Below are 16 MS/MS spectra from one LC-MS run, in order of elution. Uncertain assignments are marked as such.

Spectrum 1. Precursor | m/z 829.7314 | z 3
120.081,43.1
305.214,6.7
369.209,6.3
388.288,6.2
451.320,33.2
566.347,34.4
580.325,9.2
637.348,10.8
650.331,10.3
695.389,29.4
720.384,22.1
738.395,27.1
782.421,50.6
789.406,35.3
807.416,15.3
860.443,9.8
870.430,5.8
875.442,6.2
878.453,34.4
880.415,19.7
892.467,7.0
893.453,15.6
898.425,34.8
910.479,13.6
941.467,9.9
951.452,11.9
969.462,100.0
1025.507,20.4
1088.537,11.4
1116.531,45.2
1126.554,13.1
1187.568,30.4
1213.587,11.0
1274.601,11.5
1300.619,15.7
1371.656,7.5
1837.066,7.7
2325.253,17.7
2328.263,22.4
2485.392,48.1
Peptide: [TMTpro]-SSTGTC[Carbamidomethyl]AFASSTDQSEDK[TMTpro]
Estimated confidence: 99%
Backbone bonds with an ion: 15 of 17 | Precursor neutral mass: 2486.172 Da
What each peak is:
120.081,43.1 imm(F)
305.214,6.7 tag ion
369.209,6.3 n/a
388.288,6.2 n/a
451.320,33.2 y1
566.347,34.4 y2
580.325,9.2 b3
637.348,10.8 b4
650.331,10.3 n/a
695.389,29.4 y3
720.384,22.1 b5-H2O
738.395,27.1 b5
782.421,50.6 y4
789.406,35.3 n/a
807.416,15.3 n/a
860.443,9.8 n/a
870.430,5.8 a6
875.442,6.2 n/a
878.453,34.4 n/a
880.415,19.7 b6-H2O
892.467,7.0 y5-H2O
893.453,15.6 y5-NH3
898.425,34.8 b6
910.479,13.6 y5
941.467,9.9 a7
951.452,11.9 b7-H2O
969.462,100.0 b7
1025.507,20.4 y6
1088.537,11.4 a8
1116.531,45.2 b8
1126.554,13.1 y7
1187.568,30.4 b9
1213.587,11.0 y8
1274.601,11.5 b10
1300.619,15.7 y9
1371.656,7.5 y10
1837.066,7.7 n/a
2325.253,17.7 n/a
2328.263,22.4 n/a
2485.392,48.1 n/a

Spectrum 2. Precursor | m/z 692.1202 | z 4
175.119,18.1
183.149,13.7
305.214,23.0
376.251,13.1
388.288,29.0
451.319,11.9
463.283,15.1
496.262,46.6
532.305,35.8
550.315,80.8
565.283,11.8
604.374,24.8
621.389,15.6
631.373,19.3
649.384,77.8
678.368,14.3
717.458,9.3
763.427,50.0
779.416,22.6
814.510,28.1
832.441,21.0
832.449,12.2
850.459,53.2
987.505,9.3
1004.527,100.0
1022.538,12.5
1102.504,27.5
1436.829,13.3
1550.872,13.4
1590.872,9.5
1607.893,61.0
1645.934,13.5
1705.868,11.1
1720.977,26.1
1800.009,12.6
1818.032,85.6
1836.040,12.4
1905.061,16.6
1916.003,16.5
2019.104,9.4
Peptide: [TMTpro]-ASSVNSPLGNK[TMTpro]PQTLS[Phospho]PSHR
Estimated confidence: 99%
Backbone bonds with an ion: 10 of 19 | Precursor neutral mass: 2764.452 Da
What each peak is:
175.119,18.1 y1
183.149,13.7 n/a
305.214,23.0 tag ion
376.251,13.1 b1
388.288,29.0 n/a
451.319,11.9 n/a
463.283,15.1 b2
496.262,46.6 y4
532.305,35.8 b3-H2O
550.315,80.8 b3
565.283,11.8 y5-H3PO4
604.374,24.8 int. GNK[TMTpro]
621.389,15.6 a4
631.373,19.3 b4-H2O
649.384,77.8 b4
678.368,14.3 y6-H3PO4
717.458,9.3 int. LGNK[TMTpro]
763.427,50.0 b5
779.416,22.6 y7-H3PO4
814.510,28.1 int. PLGNK[TMTpro]
832.441,21.0 n/a
832.449,12.2 b6-H2O
850.459,53.2 b6
987.505,9.3 n/a
1004.527,100.0 y9-H3PO4
1022.538,12.5 n/a
1102.504,27.5 y9
1436.829,13.3 y10-H3PO4
1550.872,13.4 y11-H3PO4
1590.872,9.5 n/a
1607.893,61.0 y12-H3PO4
1645.934,13.5 n/a
1705.868,11.1 y12
1720.977,26.1 y13-H3PO4
1800.009,12.6 n/a
1818.032,85.6 y14-H3PO4
1836.040,12.4 n/a
1905.061,16.6 y15-H3PO4
1916.003,16.5 y14
2019.104,9.4 y16-H3PO4

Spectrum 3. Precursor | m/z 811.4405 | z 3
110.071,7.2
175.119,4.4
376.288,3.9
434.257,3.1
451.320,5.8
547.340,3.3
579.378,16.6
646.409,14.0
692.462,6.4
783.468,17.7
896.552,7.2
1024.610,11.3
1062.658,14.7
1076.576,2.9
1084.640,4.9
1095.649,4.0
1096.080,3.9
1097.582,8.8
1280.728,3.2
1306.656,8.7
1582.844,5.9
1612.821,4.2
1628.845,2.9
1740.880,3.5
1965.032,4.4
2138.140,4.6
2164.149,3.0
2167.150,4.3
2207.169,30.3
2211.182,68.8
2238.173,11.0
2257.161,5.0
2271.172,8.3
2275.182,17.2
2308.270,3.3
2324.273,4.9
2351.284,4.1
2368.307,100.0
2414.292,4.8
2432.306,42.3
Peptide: no peptide assigned
Precursor neutral mass: 2431.300 Da

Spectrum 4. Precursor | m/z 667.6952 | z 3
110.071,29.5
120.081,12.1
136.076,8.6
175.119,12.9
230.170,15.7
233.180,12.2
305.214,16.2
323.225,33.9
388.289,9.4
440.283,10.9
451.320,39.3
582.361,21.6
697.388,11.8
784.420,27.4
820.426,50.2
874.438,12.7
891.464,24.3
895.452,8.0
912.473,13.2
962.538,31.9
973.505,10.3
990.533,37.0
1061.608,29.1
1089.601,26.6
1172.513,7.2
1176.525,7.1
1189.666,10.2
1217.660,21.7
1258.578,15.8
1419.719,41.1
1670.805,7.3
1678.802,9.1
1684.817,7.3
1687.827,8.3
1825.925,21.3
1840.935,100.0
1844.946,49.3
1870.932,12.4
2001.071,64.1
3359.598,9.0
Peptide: [TMTpro]-RFD[Dehydrated]DAVVQSDMK[TMTpro]
Estimated confidence: 45%
Runners-up: [TMTpro]-RFDD[Dehydrated]AVVQSDMK[TMTpro], 45%
The fragments leave the site open.
Precursor neutral mass: 2000.064 Da
What each peak is (best match):
110.071,29.5 n/a
120.081,12.1 imm(F)
136.076,8.6 n/a
175.119,12.9 n/a
230.170,15.7 n/a
233.180,12.2 n/a
305.214,16.2 tag ion
323.225,33.9 n/a
388.289,9.4 n/a
440.283,10.9 n/a
451.320,39.3 y1
582.361,21.6 y2
697.388,11.8 y3
784.420,27.4 y4
820.426,50.2 b4
874.438,12.7 b5-NH3
891.464,24.3 b5
895.452,8.0 y5-NH3
912.473,13.2 y5
962.538,31.9 a6
973.505,10.3 b6-NH3
990.533,37.0 b6
1061.608,29.1 a7
1089.601,26.6 b7
1172.513,7.2 n/a
1176.525,7.1 n/a
1189.666,10.2 a8
1217.660,21.7 b8
1258.578,15.8 n/a
1419.719,41.1 b10
1670.805,7.3 n/a
1678.802,9.1 n/a
1684.817,7.3 n/a
1687.827,8.3 n/a
1825.925,21.3 n/a
1840.935,100.0 n/a
1844.946,49.3 n/a
1870.932,12.4 n/a
2001.071,64.1 p
3359.598,9.0 n/a

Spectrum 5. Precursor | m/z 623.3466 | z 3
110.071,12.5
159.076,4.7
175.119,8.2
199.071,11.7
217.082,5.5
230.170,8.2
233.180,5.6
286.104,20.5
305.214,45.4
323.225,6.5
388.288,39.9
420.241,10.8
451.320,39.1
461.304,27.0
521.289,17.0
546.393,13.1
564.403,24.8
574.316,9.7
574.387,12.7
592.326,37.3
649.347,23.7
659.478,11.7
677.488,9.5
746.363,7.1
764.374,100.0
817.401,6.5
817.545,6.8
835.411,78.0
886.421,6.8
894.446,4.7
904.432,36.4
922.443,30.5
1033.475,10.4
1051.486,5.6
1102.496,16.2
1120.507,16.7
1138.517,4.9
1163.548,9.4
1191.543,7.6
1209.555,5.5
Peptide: none found
Precursor neutral mass: 1867.018 Da

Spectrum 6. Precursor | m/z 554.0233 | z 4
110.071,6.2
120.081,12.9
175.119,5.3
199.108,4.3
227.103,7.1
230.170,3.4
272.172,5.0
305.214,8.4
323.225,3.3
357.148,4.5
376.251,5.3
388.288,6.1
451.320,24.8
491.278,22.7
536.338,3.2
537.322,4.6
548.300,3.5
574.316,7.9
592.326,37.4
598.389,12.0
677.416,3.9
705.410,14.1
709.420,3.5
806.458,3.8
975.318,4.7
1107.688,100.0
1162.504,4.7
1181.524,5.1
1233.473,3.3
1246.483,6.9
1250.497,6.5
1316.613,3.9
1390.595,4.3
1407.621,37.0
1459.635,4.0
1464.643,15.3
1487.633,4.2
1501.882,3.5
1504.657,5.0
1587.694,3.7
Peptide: [TMTpro]-ADTLTPEEC[Carbamidomethyl]QQFK[TMTpro] with a calcium ion in place of two protons (+37.947 Da); the site is not settled
Estimated confidence: 90%
Precursor neutral mass: 2212.064 Da
What each peak is:
110.071,6.2 n/a
120.081,12.9 imm(F)
175.119,5.3 n/a
199.108,4.3 int. TP
227.103,7.1 int. PE
230.170,3.4 n/a
272.172,5.0 n/a
305.214,8.4 tag ion
323.225,3.3 n/a
357.148,4.5 n/a
376.251,5.3 b1
388.288,6.1 n/a
451.320,24.8 y1
491.278,22.7 b2
536.338,3.2 n/a
537.322,4.6 n/a
548.300,3.5 n/a
574.316,7.9 b3-H2O
592.326,37.4 b3
598.389,12.0 y2
677.416,3.9 a4
705.410,14.1 b4
709.420,3.5 y3-NH3
806.458,3.8 b5
975.318,4.7 n/a
1107.688,100.0 n/a
1162.504,4.7 n/a
1181.524,5.1 y6
1233.473,3.3 n/a
1246.483,6.9 n/a
1250.497,6.5 n/a
1316.613,3.9 n/a
1390.595,4.3 y8-NH3
1407.621,37.0 y8
1459.635,4.0 a10
1464.643,15.3 n/a
1487.633,4.2 b10
1501.882,3.5 n/a
1504.657,5.0 n/a
1587.694,3.7 n/a

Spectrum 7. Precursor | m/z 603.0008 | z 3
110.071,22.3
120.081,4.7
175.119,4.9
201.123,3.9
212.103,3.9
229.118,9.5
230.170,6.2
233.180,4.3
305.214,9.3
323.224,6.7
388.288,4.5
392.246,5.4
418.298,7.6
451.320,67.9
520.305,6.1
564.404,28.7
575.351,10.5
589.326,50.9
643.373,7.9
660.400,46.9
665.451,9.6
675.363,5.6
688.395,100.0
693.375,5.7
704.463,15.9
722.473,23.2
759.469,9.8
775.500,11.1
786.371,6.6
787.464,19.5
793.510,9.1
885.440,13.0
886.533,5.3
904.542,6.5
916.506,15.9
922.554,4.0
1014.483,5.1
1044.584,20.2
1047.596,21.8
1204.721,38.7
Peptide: [TMTpro]-SQS[Phospho]VVEAGTLK[TMTpro]
Estimated confidence: 99%
Backbone bonds with an ion: 9 of 10 | Precursor neutral mass: 1805.981 Da
What each peak is:
110.071,22.3 n/a
120.081,4.7 n/a
175.119,4.9 n/a
201.123,3.9 int. VE-CO
212.103,3.9 n/a
229.118,9.5 int. VE
230.170,6.2 n/a
233.180,4.3 n/a
305.214,9.3 tag ion
323.224,6.7 n/a
388.288,4.5 n/a
392.246,5.4 b1
418.298,7.6 n/a
451.320,67.9 y1
520.305,6.1 b2
564.404,28.7 y2
575.351,10.5 n/a
589.326,50.9 b3-H3PO4
643.373,7.9 n/a
660.400,46.9 n/a
665.451,9.6 y3
675.363,5.6 n/a
688.395,100.0 b4-H3PO4
693.375,5.7 n/a
704.463,15.9 y4-H2O
722.473,23.2 y4
759.469,9.8 n/a
775.500,11.1 y5-H2O
786.371,6.6 b4
787.464,19.5 b5-H3PO4
793.510,9.1 y5
885.440,13.0 b5
886.533,5.3 n/a
904.542,6.5 y6-H2O
916.506,15.9 b6-H3PO4
922.554,4.0 y6
1014.483,5.1 b6
1044.584,20.2 n/a
1047.596,21.8 n/a
1204.721,38.7 n/a

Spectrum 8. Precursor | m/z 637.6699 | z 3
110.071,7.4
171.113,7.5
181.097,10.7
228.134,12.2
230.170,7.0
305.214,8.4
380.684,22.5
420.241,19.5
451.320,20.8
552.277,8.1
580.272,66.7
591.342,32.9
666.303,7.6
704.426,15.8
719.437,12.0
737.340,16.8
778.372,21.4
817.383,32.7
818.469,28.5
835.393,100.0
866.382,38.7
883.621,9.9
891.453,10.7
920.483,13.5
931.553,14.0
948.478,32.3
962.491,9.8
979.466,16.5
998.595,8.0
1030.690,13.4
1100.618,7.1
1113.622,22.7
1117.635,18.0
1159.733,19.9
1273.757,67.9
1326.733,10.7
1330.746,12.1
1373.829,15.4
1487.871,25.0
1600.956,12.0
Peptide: [TMTpro]-TGQLNLIEAAC[Carbamidomethyl]YPR with an M+1 precursor
Estimated confidence: 85%
Backbone bonds with an ion: 7 of 13 | Precursor neutral mass: 1909.988 Da (M+1 peak)
What each peak is:
110.071,7.4 n/a
171.113,7.5 n/a
181.097,10.7 n/a
228.134,12.2 n/a
230.170,7.0 n/a
305.214,8.4 tag ion
380.684,22.5 n/a
420.241,19.5 n/a
451.320,20.8 n/a
552.277,8.1 n/a
580.272,66.7 n/a
591.342,32.9 b3
666.303,7.6 y5
704.426,15.8 b4
719.437,12.0 n/a
737.340,16.8 y6
778.372,21.4 n/a
817.383,32.7 n/a
818.469,28.5 b5
835.393,100.0 n/a
866.382,38.7 y7
883.621,9.9 n/a
891.453,10.7 n/a
920.483,13.5 n/a
931.553,14.0 b6
948.478,32.3 n/a
962.491,9.8 n/a
979.466,16.5 y8
998.595,8.0 n/a
1030.690,13.4 n/a
1100.618,7.1 n/a
1113.622,22.7 n/a
1117.635,18.0 n/a
1159.733,19.9 n/a
1273.757,67.9 n/a
1326.733,10.7 n/a
1330.746,12.1 n/a
1373.829,15.4 n/a
1487.871,25.0 n/a
1600.956,12.0 n/a

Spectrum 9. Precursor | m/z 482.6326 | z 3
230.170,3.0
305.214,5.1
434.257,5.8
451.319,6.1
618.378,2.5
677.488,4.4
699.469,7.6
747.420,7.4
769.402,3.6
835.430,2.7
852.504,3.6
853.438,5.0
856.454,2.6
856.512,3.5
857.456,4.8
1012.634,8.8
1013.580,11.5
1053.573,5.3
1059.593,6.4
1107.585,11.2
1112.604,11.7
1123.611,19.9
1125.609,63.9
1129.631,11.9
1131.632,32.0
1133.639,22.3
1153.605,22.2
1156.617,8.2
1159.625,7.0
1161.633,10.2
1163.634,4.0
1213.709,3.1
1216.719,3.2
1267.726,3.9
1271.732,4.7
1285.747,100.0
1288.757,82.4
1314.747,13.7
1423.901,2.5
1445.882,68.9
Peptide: [TMTpro]-EALELLK[TMTpro] with a sodium ion in place of a proton (+21.982 Da) (unlocalised)
Estimated confidence: 30%
Precursor neutral mass: 1444.876 Da
What each peak is:
230.170,3.0 n/a
305.214,5.1 tag ion
434.257,5.8 b1
451.319,6.1 y1
618.378,2.5 b3
677.488,4.4 y3
699.469,7.6 n/a
747.420,7.4 n/a
769.402,3.6 b4
835.430,2.7 n/a
852.504,3.6 n/a
853.438,5.0 n/a
856.454,2.6 n/a
856.512,3.5 n/a
857.456,4.8 n/a
1012.634,8.8 y6
1013.580,11.5 n/a
1053.573,5.3 n/a
1059.593,6.4 n/a
1107.585,11.2 n/a
1112.604,11.7 n/a
1123.611,19.9 n/a
1125.609,63.9 n/a
1129.631,11.9 n/a
1131.632,32.0 n/a
1133.639,22.3 n/a
1153.605,22.2 n/a
1156.617,8.2 n/a
1159.625,7.0 n/a
1161.633,10.2 n/a
1163.634,4.0 n/a
1213.709,3.1 n/a
1216.719,3.2 n/a
1267.726,3.9 n/a
1271.732,4.7 n/a
1285.747,100.0 n/a
1288.757,82.4 n/a
1314.747,13.7 n/a
1423.901,2.5 n/a
1445.882,68.9 p

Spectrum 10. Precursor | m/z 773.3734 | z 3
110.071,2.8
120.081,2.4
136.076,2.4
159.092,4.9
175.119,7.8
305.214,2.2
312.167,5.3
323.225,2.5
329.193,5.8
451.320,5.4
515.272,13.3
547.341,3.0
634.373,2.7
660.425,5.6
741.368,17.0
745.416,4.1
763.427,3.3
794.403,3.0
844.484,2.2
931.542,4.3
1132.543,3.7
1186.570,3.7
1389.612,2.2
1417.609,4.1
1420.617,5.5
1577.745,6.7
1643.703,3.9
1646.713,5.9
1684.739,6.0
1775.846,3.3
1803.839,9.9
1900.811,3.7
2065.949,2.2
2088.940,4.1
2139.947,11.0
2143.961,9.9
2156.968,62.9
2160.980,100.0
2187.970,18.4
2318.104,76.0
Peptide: [TMTpro]-LSEC[Carbamidomethyl]LQEVYEPEWPGR, carrying a sodium ion in place of a proton (+21.982 Da) at an undetermined site
Estimated confidence: 90%
Precursor neutral mass: 2317.098 Da
What each peak is:
110.071,2.8 n/a
120.081,2.4 n/a
136.076,2.4 imm(Y)
159.092,4.9 imm(W)
175.119,7.8 y1
305.214,2.2 tag ion
312.167,5.3 y3-NH3
323.225,2.5 n/a
329.193,5.8 y3
451.320,5.4 n/a
515.272,13.3 y4
547.341,3.0 n/a
634.373,2.7 b3
660.425,5.6 n/a
741.368,17.0 y6
745.416,4.1 n/a
763.427,3.3 n/a
794.403,3.0 b4
844.484,2.2 n/a
931.542,4.3 n/a
1132.543,3.7 y9
1186.570,3.7 b7
1389.612,2.2 n/a
1417.609,4.1 n/a
1420.617,5.5 n/a
1577.745,6.7 b10
1643.703,3.9 n/a
1646.713,5.9 n/a
1684.739,6.0 y13
1775.846,3.3 a12
1803.839,9.9 b12
1900.811,3.7 y15
2065.949,2.2 n/a
2088.940,4.1 n/a
2139.947,11.0 n/a
2143.961,9.9 n/a
2156.968,62.9 n/a
2160.980,100.0 n/a
2187.970,18.4 n/a
2318.104,76.0 p

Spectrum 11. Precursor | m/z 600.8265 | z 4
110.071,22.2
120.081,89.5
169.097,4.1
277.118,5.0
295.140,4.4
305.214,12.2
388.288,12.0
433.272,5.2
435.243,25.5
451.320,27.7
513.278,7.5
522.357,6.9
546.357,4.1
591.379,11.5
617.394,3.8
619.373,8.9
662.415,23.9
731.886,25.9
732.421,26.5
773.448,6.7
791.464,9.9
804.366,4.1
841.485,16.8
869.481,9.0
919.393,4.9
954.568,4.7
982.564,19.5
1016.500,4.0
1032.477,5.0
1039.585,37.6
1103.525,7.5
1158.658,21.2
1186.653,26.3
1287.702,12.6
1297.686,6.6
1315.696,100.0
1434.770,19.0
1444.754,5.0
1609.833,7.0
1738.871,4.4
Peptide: [TMTpro]-QLADHLGFEFFEAS[Dehydrated]AK[TMTpro]
Estimated confidence: 90%
Backbone bonds with an ion: 15 of 15 | Precursor neutral mass: 2399.277 Da
What each peak is:
110.071,22.2 imm(H)
120.081,89.5 imm(F)
169.097,4.1 n/a
277.118,5.0 int. FE
295.140,4.4 n/a
305.214,12.2 tag ion
388.288,12.0 n/a
433.272,5.2 b1
435.243,25.5 b5++
451.320,27.7 y1
513.278,7.5 n/a
522.357,6.9 y2
546.357,4.1 b2
591.379,11.5 y3
617.394,3.8 b3
619.373,8.9 n/a
662.415,23.9 y4
731.886,25.9 b10++
732.421,26.5 b4
773.448,6.7 y5-H2O
791.464,9.9 y5
804.366,4.1 n/a
841.485,16.8 a5
869.481,9.0 b5
919.393,4.9 n/a
954.568,4.7 a6
982.564,19.5 b6
1016.500,4.0 n/a
1032.477,5.0 n/a
1039.585,37.6 b7
1103.525,7.5 n/a
1158.658,21.2 a8
1186.653,26.3 b8
1287.702,12.6 a9
1297.686,6.6 b9-H2O
1315.696,100.0 b9
1434.770,19.0 n/a
1444.754,5.0 b10-H2O
1609.833,7.0 b11
1738.871,4.4 b12

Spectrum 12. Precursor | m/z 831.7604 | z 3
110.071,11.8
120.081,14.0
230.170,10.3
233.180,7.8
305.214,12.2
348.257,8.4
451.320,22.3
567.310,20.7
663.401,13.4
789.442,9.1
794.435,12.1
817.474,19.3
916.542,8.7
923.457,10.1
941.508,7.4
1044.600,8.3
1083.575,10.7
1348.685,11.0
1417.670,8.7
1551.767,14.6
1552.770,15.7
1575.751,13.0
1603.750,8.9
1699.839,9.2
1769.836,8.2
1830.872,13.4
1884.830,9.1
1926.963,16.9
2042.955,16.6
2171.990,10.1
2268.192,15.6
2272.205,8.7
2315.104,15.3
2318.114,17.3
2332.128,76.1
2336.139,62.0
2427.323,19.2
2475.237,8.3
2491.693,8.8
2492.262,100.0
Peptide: [TMTpro]-FDVQFPENNWINPDK[TMTpro] plus a sodium ion in place of a proton (+21.982 Da), site not determined
Estimated confidence: 90%
Precursor neutral mass: 2492.259 Da
What each peak is:
110.071,11.8 n/a
120.081,14.0 imm(F)
230.170,10.3 n/a
233.180,7.8 n/a
305.214,12.2 tag ion
348.257,8.4 n/a
451.320,22.3 y1
567.310,20.7 b2
663.401,13.4 y3
789.442,9.1 n/a
794.435,12.1 b4
817.474,19.3 n/a
916.542,8.7 n/a
923.457,10.1 n/a
941.508,7.4 b5
1044.600,8.3 n/a
1083.575,10.7 n/a
1348.685,11.0 n/a
1417.670,8.7 b9
1551.767,14.6 n/a
1552.770,15.7 y10
1575.751,13.0 a10
1603.750,8.9 b10
1699.839,9.2 y11
1769.836,8.2 n/a
1830.872,13.4 b12
1884.830,9.1 n/a
1926.963,16.9 y13
2042.955,16.6 b14
2171.990,10.1 n/a
2268.192,15.6 n/a
2272.205,8.7 n/a
2315.104,15.3 n/a
2318.114,17.3 n/a
2332.128,76.1 n/a
2336.139,62.0 n/a
2427.323,19.2 n/a
2475.237,8.3 n/a
2491.693,8.8 n/a
2492.262,100.0 n/a

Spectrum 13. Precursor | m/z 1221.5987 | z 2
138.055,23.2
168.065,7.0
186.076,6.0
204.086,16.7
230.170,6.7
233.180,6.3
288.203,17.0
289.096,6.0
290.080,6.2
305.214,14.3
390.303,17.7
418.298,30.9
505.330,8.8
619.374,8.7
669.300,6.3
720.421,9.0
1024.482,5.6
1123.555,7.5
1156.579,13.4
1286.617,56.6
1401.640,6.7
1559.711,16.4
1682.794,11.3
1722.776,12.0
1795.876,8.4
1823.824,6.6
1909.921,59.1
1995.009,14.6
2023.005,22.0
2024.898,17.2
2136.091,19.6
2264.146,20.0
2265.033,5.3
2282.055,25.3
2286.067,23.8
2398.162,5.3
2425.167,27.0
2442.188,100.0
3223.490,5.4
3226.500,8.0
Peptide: unassigned
Precursor neutral mass: 2441.183 Da

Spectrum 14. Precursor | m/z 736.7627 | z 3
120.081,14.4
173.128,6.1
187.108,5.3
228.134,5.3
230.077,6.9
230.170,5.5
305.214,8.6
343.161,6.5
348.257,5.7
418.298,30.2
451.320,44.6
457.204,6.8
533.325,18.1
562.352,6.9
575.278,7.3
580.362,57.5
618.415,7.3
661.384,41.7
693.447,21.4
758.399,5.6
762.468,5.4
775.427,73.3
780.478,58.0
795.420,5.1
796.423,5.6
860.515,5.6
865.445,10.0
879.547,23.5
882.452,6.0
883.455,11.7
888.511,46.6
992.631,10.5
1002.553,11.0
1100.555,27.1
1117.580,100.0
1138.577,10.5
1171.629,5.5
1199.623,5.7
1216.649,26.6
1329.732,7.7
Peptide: [TMTpro]-LN[Deamidated]QNLNDVLVSLEK[TMTpro]
Estimated confidence: 99%
Backbone bonds with an ion: 13 of 13 | Precursor neutral mass: 2207.266 Da
What each peak is:
120.081,14.4 n/a
173.128,6.1 n/a
187.108,5.3 int. VS
228.134,5.3 int. NL
230.077,6.9 int. ND
230.170,5.5 n/a
305.214,8.6 tag ion
343.161,6.5 int. LND
348.257,5.7 n/a
418.298,30.2 b1
451.320,44.6 y1
457.204,6.8 int. NLND
533.325,18.1 b2
562.352,6.9 y2-H2O
575.278,7.3 n/a
580.362,57.5 y2
618.415,7.3 n/a
661.384,41.7 b3
693.447,21.4 y3
758.399,5.6 b4-NH3
762.468,5.4 y4-H2O
775.427,73.3 b4
780.478,58.0 y4
795.420,5.1 n/a
796.423,5.6 n/a
860.515,5.6 a5
865.445,10.0 n/a
879.547,23.5 y5
882.452,6.0 n/a
883.455,11.7 n/a
888.511,46.6 b5
992.631,10.5 y6
1002.553,11.0 b6
1100.555,27.1 b7-NH3
1117.580,100.0 b7
1138.577,10.5 n/a
1171.629,5.5 n/a
1199.623,5.7 b8-NH3
1216.649,26.6 b8
1329.732,7.7 b9

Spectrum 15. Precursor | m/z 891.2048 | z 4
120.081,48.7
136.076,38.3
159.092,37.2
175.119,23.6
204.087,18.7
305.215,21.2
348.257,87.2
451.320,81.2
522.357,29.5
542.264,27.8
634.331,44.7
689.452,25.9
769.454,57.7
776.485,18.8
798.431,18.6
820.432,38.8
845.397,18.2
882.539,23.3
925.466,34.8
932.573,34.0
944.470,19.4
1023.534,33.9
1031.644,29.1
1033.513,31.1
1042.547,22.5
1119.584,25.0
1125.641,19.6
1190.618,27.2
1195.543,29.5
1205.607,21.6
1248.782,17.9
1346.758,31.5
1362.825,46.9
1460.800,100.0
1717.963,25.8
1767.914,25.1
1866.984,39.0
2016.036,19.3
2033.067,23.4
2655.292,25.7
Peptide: [TMTpro]-SK[TMTpro]T[Phospho]DLLNPEEAEDQLADIASVGSPFAR
Estimated confidence: 45%
Runners-up: [TMTpro]-S[Phospho]K[TMTpro]TDLLNPEEAEDQLADIASVGSPFAR, 35%
The fragments leave the site open.
Precursor neutral mass: 3560.790 Da
What each peak is (best match):
120.081,48.7 imm(F)
136.076,38.3 n/a
159.092,37.2 n/a
175.119,23.6 y1
204.087,18.7 n/a
305.215,21.2 tag ion
348.257,87.2 n/a
451.320,81.2 n/a
522.357,29.5 n/a
542.264,27.8 n/a
634.331,44.7 y6
689.452,25.9 n/a
769.454,57.7 n/a
776.485,18.8 n/a
798.431,18.6 n/a
820.432,38.8 y8
845.397,18.2 n/a
882.539,23.3 n/a
925.466,34.8 n/a
932.573,34.0 n/a
944.470,19.4 n/a
1023.534,33.9 n/a
1031.644,29.1 n/a
1033.513,31.1 n/a
1042.547,22.5 n/a
1119.584,25.0 y11
1125.641,19.6 n/a
1190.618,27.2 y12
1195.543,29.5 n/a
1205.607,21.6 n/a
1248.782,17.9 b6-H3PO4
1346.758,31.5 b6
1362.825,46.9 b7-H3PO4
1460.800,100.0 b7
1717.963,25.8 b10-H3PO4
1767.914,25.1 n/a
1866.984,39.0 n/a
2016.036,19.3 b12
2033.067,23.4 b13-H3PO4
2655.292,25.7 n/a

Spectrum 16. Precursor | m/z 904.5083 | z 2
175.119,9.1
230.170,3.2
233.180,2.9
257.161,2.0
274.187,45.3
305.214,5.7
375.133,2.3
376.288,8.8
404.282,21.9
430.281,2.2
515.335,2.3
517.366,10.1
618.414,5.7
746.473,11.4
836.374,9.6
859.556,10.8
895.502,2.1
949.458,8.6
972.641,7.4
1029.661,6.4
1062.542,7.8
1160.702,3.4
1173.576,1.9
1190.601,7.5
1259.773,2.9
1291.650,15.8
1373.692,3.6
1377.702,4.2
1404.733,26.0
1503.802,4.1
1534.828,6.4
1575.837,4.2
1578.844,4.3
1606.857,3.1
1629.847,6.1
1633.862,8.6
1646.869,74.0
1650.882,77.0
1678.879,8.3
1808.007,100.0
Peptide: [TMTpro]-VLTQLLGMVC[Carbamidomethyl]DVR
Estimated confidence: 99%
Backbone bonds with an ion: 11 of 12 | Precursor neutral mass: 1807.002 Da
What each peak is:
175.119,9.1 y1
230.170,3.2 n/a
233.180,2.9 n/a
257.161,2.0 y2-NH3
274.187,45.3 y2
305.214,5.7 tag ion
375.133,2.3 int. VC[Carbamidomethyl]D
376.288,8.8 a1
404.282,21.9 b1
430.281,2.2 n/a
515.335,2.3 n/a
517.366,10.1 b2
618.414,5.7 b3
746.473,11.4 b4
836.374,9.6 y7
859.556,10.8 b5
895.502,2.1 p-H2O++
949.458,8.6 y8
972.641,7.4 b6
1029.661,6.4 b7
1062.542,7.8 y9
1160.702,3.4 b8
1173.576,1.9 y10-NH3
1190.601,7.5 y10
1259.773,2.9 b9
1291.650,15.8 y11
1373.692,3.6 n/a
1377.702,4.2 n/a
1404.733,26.0 y12
1503.802,4.1 n/a
1534.828,6.4 b11
1575.837,4.2 n/a
1578.844,4.3 n/a
1606.857,3.1 n/a
1629.847,6.1 n/a
1633.862,8.6 n/a
1646.869,74.0 n/a
1650.882,77.0 n/a
1678.879,8.3 n/a
1808.007,100.0 p

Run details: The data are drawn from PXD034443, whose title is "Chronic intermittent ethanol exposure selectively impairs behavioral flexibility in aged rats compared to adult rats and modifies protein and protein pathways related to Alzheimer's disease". In terms of species, the sample is from Rattus norvegicus. Proteolytic enzyme: trypsin. The instrument in this experiment was Q Exactive HF.